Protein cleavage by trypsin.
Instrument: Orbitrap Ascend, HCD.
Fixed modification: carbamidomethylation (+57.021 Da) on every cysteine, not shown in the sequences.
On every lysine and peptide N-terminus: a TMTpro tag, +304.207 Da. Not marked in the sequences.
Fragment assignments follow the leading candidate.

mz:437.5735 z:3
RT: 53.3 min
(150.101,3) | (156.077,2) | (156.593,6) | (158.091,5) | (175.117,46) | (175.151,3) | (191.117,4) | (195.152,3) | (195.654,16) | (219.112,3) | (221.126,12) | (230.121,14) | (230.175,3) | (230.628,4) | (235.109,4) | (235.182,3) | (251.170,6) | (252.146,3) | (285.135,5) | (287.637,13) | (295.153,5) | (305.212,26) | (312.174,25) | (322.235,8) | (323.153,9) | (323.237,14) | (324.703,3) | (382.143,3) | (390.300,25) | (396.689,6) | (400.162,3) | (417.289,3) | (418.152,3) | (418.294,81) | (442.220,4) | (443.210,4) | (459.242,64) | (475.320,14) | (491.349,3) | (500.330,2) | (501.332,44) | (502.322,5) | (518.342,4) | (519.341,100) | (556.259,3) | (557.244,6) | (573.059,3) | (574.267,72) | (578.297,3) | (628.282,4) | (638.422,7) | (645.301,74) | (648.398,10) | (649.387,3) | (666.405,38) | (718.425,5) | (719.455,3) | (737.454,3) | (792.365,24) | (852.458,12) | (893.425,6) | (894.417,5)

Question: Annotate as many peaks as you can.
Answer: b2+ = 519.34, b1+ = 418.29, y5+ = 645.30, y4+ = 574.27, y3+ = 459.24, y1+ = 175.12, b2-H2O+ = 501.33, b3+ = 666.41, cleaved tag = 305.21, y2+ = 312.17, a1+ = 390.30, y6+ = 792.37, y3++ = 230.12, y4++ = 287.64, b5+ = 852.46, b3-H2O+ = 648.40, y5++ = 323.15, a3+ = 638.42, y2++ = 156.59, y4-NH3+ = 557.24, y6++ = 396.69, y7+ = 893.43, y1-NH3+ = 158.09, y2-NH3+ = 295.15, y5-NH3+ = 628.28, y3-NH3+ = 442.22, internal-FA-CO = 191.12, internal-FA = 219.11, b4+ = 737.45, y4-H2O+ = 556.26, a2+ = 491.35

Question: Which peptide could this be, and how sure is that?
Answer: {"ITFADFHR": "secure"}

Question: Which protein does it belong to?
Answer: Lysophosphatidylcholine acyltransferase 1 (LPCAT1, Q8NF37, Homo sapiens), residues 471 to 478.

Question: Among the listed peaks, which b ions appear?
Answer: b1, b2, b3, b4 and b5.